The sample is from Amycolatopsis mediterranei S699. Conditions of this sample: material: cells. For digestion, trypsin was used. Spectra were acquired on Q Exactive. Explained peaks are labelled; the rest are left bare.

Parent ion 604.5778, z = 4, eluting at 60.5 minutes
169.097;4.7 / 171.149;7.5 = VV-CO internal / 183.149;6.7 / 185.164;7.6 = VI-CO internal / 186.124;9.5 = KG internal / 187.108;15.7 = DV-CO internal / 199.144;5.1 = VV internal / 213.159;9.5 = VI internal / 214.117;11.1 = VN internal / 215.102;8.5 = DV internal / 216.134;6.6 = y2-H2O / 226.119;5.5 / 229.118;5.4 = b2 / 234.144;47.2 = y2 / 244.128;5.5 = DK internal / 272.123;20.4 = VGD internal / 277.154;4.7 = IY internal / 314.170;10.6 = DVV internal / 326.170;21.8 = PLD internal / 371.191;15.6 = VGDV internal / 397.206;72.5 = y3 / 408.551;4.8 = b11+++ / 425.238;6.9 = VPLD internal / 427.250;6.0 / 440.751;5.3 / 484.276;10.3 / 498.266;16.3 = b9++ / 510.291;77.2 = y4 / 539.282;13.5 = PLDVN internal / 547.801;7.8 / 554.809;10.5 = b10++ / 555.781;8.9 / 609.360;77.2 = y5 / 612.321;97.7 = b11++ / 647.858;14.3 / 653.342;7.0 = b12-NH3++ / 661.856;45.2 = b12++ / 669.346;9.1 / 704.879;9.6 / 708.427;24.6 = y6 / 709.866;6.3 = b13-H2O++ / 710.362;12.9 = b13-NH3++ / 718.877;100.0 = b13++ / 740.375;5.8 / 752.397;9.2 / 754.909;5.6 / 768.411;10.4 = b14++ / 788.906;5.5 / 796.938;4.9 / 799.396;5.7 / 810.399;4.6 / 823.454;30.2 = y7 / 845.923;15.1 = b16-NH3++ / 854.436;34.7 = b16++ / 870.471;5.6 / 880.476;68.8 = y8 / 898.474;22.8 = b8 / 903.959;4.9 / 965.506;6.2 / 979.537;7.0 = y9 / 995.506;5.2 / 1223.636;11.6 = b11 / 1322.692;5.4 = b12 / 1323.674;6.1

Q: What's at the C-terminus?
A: It is lysine (K).

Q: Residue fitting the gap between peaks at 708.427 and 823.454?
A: The step is 115.027; aspartate (D) has residue mass 115.027 and matches it.

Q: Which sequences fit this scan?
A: IDDKGNRVPLDVNVGDVVIYSK, probability 99%

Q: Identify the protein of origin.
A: Co-chaperonin GroES (groES, A0A9R0U660), residues 50 to 71.